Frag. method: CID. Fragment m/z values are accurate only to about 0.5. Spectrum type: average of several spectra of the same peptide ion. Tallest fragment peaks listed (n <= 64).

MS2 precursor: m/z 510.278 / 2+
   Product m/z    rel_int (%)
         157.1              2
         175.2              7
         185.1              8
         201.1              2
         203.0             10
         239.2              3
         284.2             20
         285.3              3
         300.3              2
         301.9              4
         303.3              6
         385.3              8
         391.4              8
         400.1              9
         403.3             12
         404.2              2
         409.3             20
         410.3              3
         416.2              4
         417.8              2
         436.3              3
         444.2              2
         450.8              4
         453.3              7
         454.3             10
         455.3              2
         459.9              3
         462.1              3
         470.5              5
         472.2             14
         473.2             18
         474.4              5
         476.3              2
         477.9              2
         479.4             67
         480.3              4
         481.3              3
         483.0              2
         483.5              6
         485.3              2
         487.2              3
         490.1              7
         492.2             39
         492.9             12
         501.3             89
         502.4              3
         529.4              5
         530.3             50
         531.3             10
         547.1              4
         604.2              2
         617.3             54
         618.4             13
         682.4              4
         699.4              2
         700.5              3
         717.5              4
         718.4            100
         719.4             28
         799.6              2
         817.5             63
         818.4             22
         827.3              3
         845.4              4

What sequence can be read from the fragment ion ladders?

The precursor sits at m/z 510.278 with charge 2+, so the neutral mass is 1018.541 Da.

In the y series, reading runs from the C-terminus and begins at water plus a proton (19.018):
y2 303.3: +284.3 = perhaps F + H, or H + M(+15.99), or K/Q + R (order unknown)
y3 416.2: +112.9 = L/I
y4 473.2: +57.0 = G
y5 530.3: +57.1 = G
y6 617.3: +87.0 = S
y7 718.4: +101.1 = T
y8 817.5: +99.1 = V
Remaining mass between the last y ion and MH+: 202.0 = perhaps A + M, or C + V, or D + S, or T + T (order unknown)

Starting from a proton (1.007), the b series reads from the N-terminus:
b2 203.0: +202.0 = perhaps A + M, or C + V, or D + S, or T + T (order unknown)
b4 403.3: +200.3 = perhaps A + E, or C + P, or L/I + S, or T + V (order unknown)
b5 490.1: +86.8 = S
b ion 604.2: +114.1 = a mass that would fit N, or G + G
b ion 717.5: +113.3 = L/I
b ion 845.4: +127.9 = K/Q
From the last b ion up to MH+ less water: 156.1 = R

From these steps alone: (202.0 Da)VTSGGL(K/Q)R. I and L are not distinguished.

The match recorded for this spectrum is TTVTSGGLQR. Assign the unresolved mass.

202.0: TT, 202.095 by calculation
The whole peptide comes to 1018.541 Da, against 1018.541 measured.

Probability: 0.99
Peak assignments:
- y1-H2O, 157.1
- b2-H2O, 185.1
- b2, 203.0
- b3-H2O, 284.2
- y2, 303.3
- b4-H2O, 385.3
- b4, 403.3
- b4 M+1, 404.2
- y8++, 409.3
- y3, 416.2
- b5-H2O, 472.2
- y4, 473.2
- y4 M+1, 474.4
- b5, 490.1
- precursor-H2O++, 501.3
- y5, 530.3
- y5 M+1, 531.3
- b7, 604.2
- y6, 617.3
- y6 M+1, 618.4
- b8-H2O, 699.4
- b8, 717.5
- y7, 718.4
- y7 M+1, 719.4
- y8, 817.5
- y8 M+1, 818.4
- b9, 845.4